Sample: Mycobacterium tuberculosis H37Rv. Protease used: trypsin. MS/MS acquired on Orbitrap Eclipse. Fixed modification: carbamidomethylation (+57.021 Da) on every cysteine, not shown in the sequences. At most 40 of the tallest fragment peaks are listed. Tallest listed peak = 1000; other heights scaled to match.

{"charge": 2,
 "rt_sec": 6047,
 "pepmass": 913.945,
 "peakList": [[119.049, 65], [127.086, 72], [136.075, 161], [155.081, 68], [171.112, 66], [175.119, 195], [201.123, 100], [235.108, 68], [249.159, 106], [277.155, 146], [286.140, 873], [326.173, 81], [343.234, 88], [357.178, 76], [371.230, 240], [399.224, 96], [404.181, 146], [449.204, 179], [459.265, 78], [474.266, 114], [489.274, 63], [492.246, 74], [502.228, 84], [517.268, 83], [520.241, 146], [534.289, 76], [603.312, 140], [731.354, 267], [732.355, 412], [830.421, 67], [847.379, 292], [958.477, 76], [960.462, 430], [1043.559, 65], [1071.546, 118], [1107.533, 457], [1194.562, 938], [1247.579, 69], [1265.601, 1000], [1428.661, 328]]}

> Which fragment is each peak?
175.119 = y1 | 474.266 = y4 | 603.312 = y5 | 732.355 = y6 | 847.379 = y7 | 960.462 = y8 | 1107.533 = y9 | 1194.562 = y10 | 1265.601 = y11 | 1428.661 = y12 | 171.112 = b2 | 286.140 = b3 | 399.224 = b4 | 1247.579 = y11-H2O | 371.230 = a4 | 235.108 = YA internal | 249.159 = LY-CO internal | 277.155 = LY internal | 449.204 = GDLY internal | 136.075 = imm Y

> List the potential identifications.
IGDLYASFLDEEAVER - 0.99

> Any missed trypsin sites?
None were missed.

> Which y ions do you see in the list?
y1, y4, y5, y6, y7, y8, y9, y10, y11 and y12.